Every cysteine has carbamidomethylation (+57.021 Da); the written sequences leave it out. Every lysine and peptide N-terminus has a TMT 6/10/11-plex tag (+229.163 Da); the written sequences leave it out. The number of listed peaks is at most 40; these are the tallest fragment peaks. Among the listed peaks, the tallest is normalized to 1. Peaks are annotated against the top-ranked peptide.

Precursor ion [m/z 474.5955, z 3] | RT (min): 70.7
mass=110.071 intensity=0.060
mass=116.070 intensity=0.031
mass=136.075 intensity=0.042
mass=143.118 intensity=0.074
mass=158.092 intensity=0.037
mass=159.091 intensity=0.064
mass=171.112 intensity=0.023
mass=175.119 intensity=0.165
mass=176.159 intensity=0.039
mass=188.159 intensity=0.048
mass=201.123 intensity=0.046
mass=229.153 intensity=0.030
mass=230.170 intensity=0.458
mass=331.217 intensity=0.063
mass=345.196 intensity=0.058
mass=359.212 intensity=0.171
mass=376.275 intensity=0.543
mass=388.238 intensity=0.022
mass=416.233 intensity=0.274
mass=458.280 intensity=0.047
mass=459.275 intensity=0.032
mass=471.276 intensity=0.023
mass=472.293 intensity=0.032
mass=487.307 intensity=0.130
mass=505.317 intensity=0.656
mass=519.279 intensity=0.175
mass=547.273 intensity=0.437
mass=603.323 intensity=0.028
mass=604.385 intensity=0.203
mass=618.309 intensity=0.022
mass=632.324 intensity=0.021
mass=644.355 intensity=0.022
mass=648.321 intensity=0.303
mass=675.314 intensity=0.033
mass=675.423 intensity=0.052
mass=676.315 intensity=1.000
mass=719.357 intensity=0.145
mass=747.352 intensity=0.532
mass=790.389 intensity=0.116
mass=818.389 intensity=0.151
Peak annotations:
| m/z | ion |
|---|---|
| 143.118 | int(AV-28) |
| 171.112 | int(AV) |
| 230.170 | cleaved tag |
| 331.217 | a1 |
| 359.212 | b1 |
| 376.275 | y1 |
| 388.238 | a2 |
| 416.233 | b2 |
| 487.307 | y2-18 |
| 505.317 | y2 |
| 519.279 | a3 |
| 547.273 | b3 |
| 604.385 | y3 |
| 648.321 | a4 |
| 675.423 | y4 |
| 676.315 | b4 |
| 719.357 | a5 |
| 747.352 | b5 |
| 790.389 | a6 |
| 818.389 | b6 |
Putative peptide: EGMEAAVEK
Confidence: 0.99
Next best: none in contention
Modified residues: only the fixed ones
Formula: C55[13C]8H106N12[15N]2O20S
Mass error: +0.6 ppm
Intensity explained: 86%
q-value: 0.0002
Protein match: 5'-3' exoribonuclease 2 (XRN2, Q9H0D6)
Location: 124-132

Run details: The sample under study is from Homo sapiens. Recorded for this sample: strain: KKU-213; material: biliary tract cancer cells; extract: whole proteome. Digested with trypsin. Instrument of acquisition: Q Exactive.